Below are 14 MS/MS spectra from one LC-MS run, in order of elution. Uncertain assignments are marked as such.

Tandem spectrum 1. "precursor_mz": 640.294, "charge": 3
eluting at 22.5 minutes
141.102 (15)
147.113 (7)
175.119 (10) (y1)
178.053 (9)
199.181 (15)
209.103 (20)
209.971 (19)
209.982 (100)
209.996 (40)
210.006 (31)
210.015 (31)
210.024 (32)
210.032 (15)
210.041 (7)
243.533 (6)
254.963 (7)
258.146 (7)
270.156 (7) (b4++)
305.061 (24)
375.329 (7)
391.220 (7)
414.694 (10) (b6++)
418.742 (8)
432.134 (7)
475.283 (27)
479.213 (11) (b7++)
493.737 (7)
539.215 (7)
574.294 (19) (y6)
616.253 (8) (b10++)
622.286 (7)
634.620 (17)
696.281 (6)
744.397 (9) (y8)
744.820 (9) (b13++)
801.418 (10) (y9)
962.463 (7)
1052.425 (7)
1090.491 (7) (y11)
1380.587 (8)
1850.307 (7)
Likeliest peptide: RRPEC[Carbamidomethyl]EEC[Carbamidomethyl]GGLGSPTGR picked at isotope +1 [confident]

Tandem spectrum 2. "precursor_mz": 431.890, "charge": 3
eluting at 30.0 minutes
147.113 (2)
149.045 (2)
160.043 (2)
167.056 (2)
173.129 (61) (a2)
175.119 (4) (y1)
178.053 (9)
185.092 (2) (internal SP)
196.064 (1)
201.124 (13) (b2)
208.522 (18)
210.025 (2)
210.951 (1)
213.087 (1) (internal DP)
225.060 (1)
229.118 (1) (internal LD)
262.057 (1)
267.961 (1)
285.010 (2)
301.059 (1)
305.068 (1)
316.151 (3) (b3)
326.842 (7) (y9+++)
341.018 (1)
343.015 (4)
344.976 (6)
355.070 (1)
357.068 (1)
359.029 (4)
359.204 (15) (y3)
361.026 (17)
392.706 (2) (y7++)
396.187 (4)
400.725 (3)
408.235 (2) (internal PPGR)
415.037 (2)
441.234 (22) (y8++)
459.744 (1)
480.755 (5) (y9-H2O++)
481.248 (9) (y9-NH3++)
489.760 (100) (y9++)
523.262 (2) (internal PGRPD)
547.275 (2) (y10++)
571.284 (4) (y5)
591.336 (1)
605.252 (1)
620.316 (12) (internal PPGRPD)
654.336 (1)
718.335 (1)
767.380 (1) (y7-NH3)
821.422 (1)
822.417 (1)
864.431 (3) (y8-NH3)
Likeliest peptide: SLDPPGRPDSPR [confident]

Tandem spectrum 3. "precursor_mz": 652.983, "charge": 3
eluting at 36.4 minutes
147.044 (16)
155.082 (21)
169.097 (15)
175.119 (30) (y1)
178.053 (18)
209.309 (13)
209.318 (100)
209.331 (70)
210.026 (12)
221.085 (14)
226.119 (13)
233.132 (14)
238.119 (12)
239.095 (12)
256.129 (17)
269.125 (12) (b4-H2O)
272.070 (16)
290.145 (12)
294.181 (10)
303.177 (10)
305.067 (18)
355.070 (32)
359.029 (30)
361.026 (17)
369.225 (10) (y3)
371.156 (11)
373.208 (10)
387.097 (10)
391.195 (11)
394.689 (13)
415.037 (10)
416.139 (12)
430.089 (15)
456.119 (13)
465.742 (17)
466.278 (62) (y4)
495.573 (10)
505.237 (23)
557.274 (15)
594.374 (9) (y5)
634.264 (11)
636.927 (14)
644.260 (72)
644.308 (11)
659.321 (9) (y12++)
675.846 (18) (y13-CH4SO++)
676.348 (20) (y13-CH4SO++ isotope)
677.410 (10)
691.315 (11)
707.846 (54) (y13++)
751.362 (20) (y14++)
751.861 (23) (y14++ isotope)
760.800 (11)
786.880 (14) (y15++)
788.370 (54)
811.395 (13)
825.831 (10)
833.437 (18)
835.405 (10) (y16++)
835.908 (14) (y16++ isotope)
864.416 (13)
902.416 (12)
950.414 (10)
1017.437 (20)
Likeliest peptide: AGTGPASPSADAM[Oxidation]TMKPPPR picked at isotope +1 [possible]; else AGTGPASPSADAMTM[Oxidation]KPPPR picked at isotope +1 [unlikely]
These differ only in where the modification sits.

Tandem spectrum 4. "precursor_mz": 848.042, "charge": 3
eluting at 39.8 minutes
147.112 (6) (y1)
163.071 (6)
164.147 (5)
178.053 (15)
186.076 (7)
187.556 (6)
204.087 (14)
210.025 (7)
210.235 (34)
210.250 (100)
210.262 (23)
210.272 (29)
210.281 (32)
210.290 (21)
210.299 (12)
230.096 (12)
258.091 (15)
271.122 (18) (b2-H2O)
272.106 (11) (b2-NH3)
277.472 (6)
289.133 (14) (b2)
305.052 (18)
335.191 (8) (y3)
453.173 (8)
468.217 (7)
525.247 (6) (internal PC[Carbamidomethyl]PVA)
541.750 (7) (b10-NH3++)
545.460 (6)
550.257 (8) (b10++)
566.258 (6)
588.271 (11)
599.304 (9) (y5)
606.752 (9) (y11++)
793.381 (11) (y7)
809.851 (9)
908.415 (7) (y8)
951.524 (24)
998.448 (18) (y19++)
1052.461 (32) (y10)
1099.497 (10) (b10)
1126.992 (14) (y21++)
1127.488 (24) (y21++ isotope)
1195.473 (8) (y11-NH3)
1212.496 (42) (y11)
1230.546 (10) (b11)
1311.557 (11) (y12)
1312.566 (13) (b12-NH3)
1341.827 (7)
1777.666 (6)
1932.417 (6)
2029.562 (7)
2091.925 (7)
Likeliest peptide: C[Carbamidomethyl]KPC[Carbamidomethyl]PVAQSAMVC[Carbamidomethyl]GSDGHTYTSK picked at isotope +1 [confident]

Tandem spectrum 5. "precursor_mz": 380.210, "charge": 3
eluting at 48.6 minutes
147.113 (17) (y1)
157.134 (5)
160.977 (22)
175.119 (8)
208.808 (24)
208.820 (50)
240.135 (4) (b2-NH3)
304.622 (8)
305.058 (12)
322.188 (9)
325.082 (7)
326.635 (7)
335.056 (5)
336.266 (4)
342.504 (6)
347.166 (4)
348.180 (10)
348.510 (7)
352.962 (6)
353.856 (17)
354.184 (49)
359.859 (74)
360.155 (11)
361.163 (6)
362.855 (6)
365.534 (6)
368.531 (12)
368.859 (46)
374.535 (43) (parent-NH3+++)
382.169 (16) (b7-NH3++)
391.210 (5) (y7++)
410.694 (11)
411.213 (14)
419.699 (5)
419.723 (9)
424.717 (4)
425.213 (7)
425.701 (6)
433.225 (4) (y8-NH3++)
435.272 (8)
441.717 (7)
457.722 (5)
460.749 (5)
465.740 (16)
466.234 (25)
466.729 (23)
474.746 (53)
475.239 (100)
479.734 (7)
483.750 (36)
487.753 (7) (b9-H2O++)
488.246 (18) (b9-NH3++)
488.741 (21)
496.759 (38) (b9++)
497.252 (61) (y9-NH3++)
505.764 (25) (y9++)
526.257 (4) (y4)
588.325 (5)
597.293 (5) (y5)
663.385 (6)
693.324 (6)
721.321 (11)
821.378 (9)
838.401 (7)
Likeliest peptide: KQTALAELVK and a calcium ion in place of two protons (+37.947 Da), position not fixed by the fragments [probable]

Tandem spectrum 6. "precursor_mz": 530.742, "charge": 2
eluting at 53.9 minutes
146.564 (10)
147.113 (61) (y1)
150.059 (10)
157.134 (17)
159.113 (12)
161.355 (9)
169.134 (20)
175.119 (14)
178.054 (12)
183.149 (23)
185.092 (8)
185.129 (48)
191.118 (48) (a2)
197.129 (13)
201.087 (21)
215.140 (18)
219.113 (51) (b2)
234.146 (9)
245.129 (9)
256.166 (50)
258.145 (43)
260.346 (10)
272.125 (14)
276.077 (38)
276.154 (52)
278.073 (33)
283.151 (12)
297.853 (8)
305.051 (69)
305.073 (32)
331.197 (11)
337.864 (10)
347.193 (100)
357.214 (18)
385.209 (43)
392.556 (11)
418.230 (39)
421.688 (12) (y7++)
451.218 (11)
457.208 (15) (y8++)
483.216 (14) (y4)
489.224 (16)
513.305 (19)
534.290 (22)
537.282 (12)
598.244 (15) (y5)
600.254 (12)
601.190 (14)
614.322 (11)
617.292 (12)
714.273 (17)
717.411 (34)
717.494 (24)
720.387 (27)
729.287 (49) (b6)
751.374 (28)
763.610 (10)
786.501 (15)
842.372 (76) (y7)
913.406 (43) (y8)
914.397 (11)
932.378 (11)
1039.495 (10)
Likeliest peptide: FALMDEQGK and a sodium ion in place of a proton (+21.982 Da), position not fixed by the fragments [probable]

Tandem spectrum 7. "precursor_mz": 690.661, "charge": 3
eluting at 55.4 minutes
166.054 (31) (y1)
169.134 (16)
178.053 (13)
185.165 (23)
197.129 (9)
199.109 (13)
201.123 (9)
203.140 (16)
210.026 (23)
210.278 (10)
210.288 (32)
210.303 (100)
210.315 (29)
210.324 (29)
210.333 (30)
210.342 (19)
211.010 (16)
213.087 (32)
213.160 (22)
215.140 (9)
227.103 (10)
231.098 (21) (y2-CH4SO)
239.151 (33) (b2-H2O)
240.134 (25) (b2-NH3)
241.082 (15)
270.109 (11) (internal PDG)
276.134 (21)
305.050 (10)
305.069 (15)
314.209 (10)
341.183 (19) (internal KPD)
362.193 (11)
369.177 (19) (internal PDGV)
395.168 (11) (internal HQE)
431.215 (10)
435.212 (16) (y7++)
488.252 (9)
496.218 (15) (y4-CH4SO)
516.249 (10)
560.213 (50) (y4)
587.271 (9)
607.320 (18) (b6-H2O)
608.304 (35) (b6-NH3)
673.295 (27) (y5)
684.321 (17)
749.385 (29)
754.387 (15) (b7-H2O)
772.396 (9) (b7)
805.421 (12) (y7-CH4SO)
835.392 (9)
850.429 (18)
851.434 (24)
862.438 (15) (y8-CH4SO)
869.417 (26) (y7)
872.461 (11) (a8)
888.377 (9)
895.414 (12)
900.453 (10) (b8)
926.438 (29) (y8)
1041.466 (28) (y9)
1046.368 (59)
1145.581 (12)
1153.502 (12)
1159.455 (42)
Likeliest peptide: QKPDGVFQEDGPVIHQEM[Oxidation] [probable]

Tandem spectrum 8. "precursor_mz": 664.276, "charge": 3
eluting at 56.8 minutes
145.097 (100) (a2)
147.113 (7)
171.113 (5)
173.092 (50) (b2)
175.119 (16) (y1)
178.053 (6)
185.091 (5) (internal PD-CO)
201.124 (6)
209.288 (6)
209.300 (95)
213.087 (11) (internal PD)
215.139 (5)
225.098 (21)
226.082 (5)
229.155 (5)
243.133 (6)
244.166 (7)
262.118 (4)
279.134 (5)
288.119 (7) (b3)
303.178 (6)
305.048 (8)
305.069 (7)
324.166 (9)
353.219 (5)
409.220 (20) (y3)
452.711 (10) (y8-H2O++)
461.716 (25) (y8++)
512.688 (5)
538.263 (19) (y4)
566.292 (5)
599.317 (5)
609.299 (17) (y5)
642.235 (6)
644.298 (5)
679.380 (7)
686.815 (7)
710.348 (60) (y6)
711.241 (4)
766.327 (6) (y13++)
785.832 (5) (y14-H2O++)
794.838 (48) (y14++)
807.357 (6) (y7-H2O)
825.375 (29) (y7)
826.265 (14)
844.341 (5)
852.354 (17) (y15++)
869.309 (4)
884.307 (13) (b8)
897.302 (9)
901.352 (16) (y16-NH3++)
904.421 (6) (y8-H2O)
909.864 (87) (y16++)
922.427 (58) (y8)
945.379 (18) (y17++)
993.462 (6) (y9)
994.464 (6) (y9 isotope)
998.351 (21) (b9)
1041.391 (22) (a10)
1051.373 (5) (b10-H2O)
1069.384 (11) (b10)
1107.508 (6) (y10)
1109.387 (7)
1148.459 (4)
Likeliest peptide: TADDGC[Carbamidomethyl]LENAPDTAEFSR with a sodium ion in place of a proton (+21.982 Da); the site is not settled [probable]

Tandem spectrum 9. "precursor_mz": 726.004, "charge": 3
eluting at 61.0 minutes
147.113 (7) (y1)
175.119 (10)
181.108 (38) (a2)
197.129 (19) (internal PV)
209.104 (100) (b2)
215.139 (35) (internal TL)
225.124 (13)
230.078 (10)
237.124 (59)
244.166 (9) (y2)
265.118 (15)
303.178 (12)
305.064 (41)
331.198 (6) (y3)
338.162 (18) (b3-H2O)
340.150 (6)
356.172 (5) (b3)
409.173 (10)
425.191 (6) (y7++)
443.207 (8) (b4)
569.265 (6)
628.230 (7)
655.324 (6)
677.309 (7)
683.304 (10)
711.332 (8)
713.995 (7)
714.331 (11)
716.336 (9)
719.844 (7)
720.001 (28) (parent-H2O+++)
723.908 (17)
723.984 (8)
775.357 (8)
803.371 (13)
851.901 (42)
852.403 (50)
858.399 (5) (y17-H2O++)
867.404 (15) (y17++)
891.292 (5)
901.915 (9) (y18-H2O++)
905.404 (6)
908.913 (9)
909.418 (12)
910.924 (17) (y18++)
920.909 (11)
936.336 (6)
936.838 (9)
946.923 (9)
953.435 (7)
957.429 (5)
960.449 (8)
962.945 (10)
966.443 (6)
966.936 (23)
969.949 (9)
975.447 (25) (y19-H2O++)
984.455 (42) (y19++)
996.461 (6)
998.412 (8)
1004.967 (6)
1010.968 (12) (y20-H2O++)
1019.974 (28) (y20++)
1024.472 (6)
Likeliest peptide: HAFSPVASVESASGETLHSPK plus a calcium ion in place of two protons (+37.947 Da), site not determined [possible]

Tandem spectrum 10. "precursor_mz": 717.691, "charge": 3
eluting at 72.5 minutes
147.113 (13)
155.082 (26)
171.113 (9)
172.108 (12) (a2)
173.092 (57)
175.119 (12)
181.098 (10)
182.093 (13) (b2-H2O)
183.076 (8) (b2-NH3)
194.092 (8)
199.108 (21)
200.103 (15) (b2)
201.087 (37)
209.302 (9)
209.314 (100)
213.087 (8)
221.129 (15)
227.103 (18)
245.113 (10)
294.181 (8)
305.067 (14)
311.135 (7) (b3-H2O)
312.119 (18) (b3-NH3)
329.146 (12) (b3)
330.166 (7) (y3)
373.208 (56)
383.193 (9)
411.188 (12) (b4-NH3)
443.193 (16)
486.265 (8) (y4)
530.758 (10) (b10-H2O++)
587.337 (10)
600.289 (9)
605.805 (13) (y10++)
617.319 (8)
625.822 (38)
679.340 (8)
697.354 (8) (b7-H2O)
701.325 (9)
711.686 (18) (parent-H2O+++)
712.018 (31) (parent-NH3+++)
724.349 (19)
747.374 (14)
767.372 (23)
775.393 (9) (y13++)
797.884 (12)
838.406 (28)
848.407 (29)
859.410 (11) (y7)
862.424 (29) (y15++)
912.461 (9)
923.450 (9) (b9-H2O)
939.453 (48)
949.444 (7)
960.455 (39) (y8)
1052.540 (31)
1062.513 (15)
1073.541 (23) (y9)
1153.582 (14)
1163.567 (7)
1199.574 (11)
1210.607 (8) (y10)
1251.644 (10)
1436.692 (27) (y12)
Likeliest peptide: QAEVSSIPEHLTNC[Carbamidomethyl]VRPDV [confident]

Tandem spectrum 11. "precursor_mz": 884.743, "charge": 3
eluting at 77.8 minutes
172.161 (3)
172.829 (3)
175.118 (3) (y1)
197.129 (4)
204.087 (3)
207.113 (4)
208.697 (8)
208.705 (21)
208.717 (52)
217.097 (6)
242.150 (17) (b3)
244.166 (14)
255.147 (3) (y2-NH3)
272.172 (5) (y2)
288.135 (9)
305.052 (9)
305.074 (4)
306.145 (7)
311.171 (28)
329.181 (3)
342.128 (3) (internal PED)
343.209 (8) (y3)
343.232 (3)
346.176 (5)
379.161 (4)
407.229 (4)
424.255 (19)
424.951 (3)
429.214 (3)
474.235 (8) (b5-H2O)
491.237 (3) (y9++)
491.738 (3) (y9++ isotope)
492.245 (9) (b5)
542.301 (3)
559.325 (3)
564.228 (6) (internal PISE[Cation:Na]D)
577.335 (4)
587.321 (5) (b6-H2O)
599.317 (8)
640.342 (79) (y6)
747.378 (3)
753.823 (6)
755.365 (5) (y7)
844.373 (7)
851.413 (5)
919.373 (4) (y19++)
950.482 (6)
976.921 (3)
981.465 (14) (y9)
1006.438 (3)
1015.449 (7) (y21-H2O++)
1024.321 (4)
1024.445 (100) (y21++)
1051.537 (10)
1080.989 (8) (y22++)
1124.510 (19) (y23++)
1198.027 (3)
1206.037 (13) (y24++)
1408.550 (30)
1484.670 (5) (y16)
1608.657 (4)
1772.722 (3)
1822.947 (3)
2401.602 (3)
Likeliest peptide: GAIYSIPISEDGGGGSSTPEDPAEAPR with a sodium ion in place of a proton (+21.982 Da); the site is not settled [possible]

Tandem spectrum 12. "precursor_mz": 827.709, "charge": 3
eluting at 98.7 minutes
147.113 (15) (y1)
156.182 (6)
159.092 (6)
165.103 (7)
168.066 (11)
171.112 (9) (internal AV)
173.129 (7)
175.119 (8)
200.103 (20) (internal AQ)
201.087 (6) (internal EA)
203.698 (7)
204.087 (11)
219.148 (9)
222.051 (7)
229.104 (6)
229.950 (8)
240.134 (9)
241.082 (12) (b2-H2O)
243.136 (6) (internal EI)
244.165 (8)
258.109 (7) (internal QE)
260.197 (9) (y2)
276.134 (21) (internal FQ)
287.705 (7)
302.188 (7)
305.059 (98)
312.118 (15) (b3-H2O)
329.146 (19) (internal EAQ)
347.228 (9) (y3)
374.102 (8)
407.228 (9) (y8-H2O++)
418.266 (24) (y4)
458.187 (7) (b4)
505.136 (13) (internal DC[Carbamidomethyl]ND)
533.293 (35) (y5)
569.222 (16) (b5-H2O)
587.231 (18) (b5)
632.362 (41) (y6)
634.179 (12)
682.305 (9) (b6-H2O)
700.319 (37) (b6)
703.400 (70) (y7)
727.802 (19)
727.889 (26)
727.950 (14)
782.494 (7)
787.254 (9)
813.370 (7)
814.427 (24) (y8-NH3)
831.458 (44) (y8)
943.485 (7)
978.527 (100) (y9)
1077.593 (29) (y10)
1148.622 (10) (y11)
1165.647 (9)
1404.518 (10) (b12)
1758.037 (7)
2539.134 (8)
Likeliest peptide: EEAQEIDC[Carbamidomethyl]NDEAVFQAVDASLK [confident]

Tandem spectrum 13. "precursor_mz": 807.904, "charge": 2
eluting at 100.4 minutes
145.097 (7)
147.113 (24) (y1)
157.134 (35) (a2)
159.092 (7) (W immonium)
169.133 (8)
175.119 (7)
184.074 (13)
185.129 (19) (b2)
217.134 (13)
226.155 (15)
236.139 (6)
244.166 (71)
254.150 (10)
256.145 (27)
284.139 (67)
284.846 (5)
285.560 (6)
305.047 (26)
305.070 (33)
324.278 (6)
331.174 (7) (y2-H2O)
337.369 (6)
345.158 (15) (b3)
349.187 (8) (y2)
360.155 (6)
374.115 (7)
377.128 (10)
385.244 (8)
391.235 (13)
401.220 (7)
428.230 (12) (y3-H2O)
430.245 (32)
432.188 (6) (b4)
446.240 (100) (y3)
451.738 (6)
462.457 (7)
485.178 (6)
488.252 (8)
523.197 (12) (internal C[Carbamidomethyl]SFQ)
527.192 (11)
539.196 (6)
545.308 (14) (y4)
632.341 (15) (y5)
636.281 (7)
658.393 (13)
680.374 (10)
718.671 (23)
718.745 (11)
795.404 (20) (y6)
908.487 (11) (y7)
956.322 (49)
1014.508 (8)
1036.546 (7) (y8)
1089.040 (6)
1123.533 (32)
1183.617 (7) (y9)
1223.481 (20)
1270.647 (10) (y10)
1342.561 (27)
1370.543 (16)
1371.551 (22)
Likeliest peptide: ALC[Carbamidomethyl]SFQIYSVPW[Oxidation]K [likely]

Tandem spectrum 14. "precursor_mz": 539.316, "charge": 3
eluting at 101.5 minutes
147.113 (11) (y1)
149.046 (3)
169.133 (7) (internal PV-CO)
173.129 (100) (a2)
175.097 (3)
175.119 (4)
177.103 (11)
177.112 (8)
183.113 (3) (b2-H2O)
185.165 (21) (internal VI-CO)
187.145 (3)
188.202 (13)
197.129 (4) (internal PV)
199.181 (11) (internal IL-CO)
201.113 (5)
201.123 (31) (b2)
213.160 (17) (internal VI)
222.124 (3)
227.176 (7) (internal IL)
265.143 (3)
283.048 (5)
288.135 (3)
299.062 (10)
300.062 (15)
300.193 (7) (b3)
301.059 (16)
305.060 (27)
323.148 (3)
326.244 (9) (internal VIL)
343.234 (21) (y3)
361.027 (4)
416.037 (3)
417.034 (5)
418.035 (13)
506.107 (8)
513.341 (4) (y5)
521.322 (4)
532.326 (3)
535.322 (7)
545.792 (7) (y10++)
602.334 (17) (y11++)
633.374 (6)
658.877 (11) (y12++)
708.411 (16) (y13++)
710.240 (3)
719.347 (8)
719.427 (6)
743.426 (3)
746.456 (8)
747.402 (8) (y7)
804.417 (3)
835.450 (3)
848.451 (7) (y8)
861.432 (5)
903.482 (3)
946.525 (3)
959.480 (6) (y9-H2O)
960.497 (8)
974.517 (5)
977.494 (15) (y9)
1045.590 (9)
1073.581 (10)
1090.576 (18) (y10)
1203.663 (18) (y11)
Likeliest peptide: TVVILIETPDGIPVK and a sodium ion in place of a proton (+21.982 Da), position not fixed by the fragments [probable]

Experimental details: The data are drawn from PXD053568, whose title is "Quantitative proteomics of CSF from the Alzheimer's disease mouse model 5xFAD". In terms of species, the sample is from Mus musculus. Sample details: material: cerebrospinal fluid. Protease used: trypsin. Mass spectrometer: Q Exactive HF. Fragmentation method: HCD.